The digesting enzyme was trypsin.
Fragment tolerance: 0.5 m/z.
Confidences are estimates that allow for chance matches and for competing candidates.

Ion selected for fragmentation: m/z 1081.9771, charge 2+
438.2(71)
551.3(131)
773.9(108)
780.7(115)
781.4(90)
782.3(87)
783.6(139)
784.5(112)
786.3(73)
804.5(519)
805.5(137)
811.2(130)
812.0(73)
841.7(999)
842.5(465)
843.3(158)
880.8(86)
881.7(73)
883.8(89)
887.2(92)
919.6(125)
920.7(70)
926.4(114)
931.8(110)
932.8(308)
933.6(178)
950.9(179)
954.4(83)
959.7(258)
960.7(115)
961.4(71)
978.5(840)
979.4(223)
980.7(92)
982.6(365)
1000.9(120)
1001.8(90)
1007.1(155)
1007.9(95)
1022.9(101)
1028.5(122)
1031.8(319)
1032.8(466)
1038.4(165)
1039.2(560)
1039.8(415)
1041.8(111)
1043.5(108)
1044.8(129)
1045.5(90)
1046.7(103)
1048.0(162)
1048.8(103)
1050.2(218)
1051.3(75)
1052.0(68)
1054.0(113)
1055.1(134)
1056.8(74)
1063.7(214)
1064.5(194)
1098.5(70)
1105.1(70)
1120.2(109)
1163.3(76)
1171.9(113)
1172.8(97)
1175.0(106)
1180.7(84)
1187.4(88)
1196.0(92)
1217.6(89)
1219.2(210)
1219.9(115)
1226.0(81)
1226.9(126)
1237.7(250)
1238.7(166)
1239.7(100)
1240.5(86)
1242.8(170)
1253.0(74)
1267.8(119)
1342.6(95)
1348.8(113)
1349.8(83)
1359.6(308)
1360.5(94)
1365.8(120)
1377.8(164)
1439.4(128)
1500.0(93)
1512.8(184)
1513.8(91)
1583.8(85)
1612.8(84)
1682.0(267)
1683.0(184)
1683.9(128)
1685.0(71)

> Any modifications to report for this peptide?
Yes. What should be reported: carbamidomethylation on C1 and oxidation on M11.

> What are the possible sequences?
C[+57.0215]GTNFAFQGNM[+15.9949]DPGVLFGSK (confidence 0.99)

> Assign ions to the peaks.
438.2 y4, 551.3 y5, 781.4 b7-NH3, 804.5 y8, 805.5 y8 13C, 919.6 y9, 920.7 y9 13C, 926.4 b8, 1180.7 y11, 1237.7 y12, 1238.7 y12 13C, 1342.6 b12-NH3, 1359.6 b12, 1360.5 b12 13C, 1365.8 y13, 1512.8 y14, 1583.8 y15, 1612.8 b15